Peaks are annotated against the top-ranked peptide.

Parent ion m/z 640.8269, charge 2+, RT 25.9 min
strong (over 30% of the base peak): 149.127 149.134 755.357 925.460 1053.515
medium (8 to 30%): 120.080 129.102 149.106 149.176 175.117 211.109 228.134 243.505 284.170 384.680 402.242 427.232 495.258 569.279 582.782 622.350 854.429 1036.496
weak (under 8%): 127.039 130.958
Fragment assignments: 175.117 -> y1 +R, 569.279 -> y4 +EHQ, 755.357 -> y5 +W, 854.429 -> y6 +V, 925.460 -> y7 +A, 1053.515 -> y8 +Q, 228.134 -> b2 +VQ, 427.232 -> b4 +QA, 1036.496 -> y8-NH3, 582.782 -> y9-NH3++, 211.109 -> b2-NH3
Top hit: VQQAVWEHQR (99%)
PTMs: none; Chemical formula: C56H85N19O16; Bonds covered: 6 of 9; Source protein: Arylsulfatase L (ARSL, P51690); Location: 541-550; Organism: Homo sapiens; Precursor neutral mass: 1279.639 Da; Order not shown by the fragments: V1-Q2, E7-Q9

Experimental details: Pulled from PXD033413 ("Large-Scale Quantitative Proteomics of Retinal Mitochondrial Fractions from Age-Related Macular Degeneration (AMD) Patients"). The sample was taken from Homo sapiens. Conditions of this sample: material: retinal pigment epithelium, organelle-enriched fraction; clinical group: no AMD (Minnesota Grading System stage 1). Protease for the digest: trypsin. The instrument used was Orbitrap Fusion Lumos.